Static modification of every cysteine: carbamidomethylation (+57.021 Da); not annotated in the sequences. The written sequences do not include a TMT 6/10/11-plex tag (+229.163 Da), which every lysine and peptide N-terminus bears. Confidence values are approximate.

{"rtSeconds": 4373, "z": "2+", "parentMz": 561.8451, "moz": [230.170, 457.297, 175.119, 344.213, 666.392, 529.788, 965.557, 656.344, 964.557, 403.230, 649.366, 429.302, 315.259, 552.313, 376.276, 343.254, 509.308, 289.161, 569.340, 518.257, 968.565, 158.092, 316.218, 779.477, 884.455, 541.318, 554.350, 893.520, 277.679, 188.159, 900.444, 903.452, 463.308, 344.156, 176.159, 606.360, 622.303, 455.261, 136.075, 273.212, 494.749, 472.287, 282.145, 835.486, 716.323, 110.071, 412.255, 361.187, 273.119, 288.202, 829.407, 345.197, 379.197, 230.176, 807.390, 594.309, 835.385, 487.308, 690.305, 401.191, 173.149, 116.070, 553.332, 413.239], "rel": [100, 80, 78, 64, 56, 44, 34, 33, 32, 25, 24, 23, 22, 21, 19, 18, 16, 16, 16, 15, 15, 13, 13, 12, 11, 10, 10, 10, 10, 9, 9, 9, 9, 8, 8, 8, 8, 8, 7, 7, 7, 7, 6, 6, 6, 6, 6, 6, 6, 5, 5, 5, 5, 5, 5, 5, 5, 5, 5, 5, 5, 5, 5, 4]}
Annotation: y1 (175.119), y2 (288.202), y4 (472.287), y5 (569.340), y6 (666.392), y7 (779.477), b1 (344.213), b2 (457.297), b3 (554.350), b6 (835.486), y1-NH3 (158.092), y4-NH3 (455.261), y5-NH3 (552.313), y6-NH3 (649.366), a1 (316.218), a2 (429.302), p-NH3^2 (553.332), internal-PPS (282.145), internal-PPPS (379.197), intact tag (230.170)
Top candidate: NLPPPSIR - 0.99
Monoisotopic mass: 1121.6760 Da
Backbone bonds with an ion: 6 of 7
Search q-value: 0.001
Order not shown by the fragments: P5-S6

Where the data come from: The material is from Sus scrofa domesticus. Recorded for this sample: material: lung tissue; tmt mix: control and hydrogen sulfide inhalation lung samples; fraction: fraction 4. Proteins were cut into peptides with trypsin. Measured on Orbitrap Fusion Lumos (HCD).